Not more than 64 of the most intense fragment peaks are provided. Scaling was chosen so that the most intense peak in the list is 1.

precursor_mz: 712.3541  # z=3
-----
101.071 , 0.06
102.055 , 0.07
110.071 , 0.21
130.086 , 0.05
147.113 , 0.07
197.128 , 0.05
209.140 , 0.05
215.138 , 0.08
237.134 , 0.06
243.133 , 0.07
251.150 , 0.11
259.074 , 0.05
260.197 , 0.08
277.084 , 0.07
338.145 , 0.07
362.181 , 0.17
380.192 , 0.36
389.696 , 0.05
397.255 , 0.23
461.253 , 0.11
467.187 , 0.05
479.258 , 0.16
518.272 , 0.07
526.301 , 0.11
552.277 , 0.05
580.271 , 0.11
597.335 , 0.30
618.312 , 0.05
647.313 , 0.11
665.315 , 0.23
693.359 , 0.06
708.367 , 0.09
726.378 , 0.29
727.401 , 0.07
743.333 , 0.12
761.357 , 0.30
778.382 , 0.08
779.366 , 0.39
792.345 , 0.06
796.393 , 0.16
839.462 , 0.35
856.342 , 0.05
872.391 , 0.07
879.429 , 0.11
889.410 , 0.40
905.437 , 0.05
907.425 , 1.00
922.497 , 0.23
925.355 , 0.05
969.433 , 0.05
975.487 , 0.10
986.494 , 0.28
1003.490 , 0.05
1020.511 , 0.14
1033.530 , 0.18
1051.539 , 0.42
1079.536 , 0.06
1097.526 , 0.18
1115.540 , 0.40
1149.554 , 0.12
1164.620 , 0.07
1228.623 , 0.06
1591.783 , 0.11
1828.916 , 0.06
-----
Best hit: ELHVGENQIEM[+15.9949]LEAEHLK
Probability: 99%
Also possible: none close
Mods: oxidation on M11 | Error: +1.9 ppm | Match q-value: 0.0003 | Stretches of unproven order: E1-L2, G5-N7
What each peak is:
* 147.113 = y(1) +K
* 260.197 = y(2) +L
* 397.255 = y(3) +H
* 526.301 = y(4) +E
* 597.335 = y(5) +A
* 726.378 = y(6) +E
* 839.462 = y(7) +L
* 986.494 = y(8) +M[+15.9949]
* 1115.540 = y(9) +E
* 1228.623 = y(10) +I
* 243.133 = b(2) +EL
* 380.192 = b(3) +H
* 479.258 = b(4) +V
* 779.366 = b(7) +GEN
* 907.425 = b(8) +Q
* 1020.511 = b(9) +I
* 1149.554 = b(10) +E
* 130.086 = y(1)-NH3
* 708.367 = y(6)-H2O
* 922.497 = y(8)-CH4SO
* 1051.539 = y(9)-CH4SO
* 1097.526 = y(9)-H2O
* 1164.620 = y(10)-CH4SO
* 1828.916 = y(16)-CH4SO
* 362.181 = b(3)-H2O
* 461.253 = b(4)-H2O
* 518.272 = b(5)-H2O
* 647.313 = b(6)-H2O
* 761.357 = b(7)-H2O
* 889.410 = b(8)-H2O
* 102.055 = a(1)
* 215.138 = a(2)
* 879.429 = a(8)
* 209.140 = int. HV-CO
* 237.134 = int. HV
* 251.150 = int. LH
* 259.074 = int. EM[+15.9949]-H2O
* 277.084 = int. EM[+15.9949]
* 338.145 = int. AEH
* 467.187 = int. EAEH
* 101.071 = imm Q
* 110.071 = imm H

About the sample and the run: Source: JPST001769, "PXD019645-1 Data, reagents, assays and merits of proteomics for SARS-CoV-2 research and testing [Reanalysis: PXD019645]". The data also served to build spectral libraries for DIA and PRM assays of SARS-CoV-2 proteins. Digestion was done with trypsin. What were the spectra measured on? Orbitrap Fusion Lumos.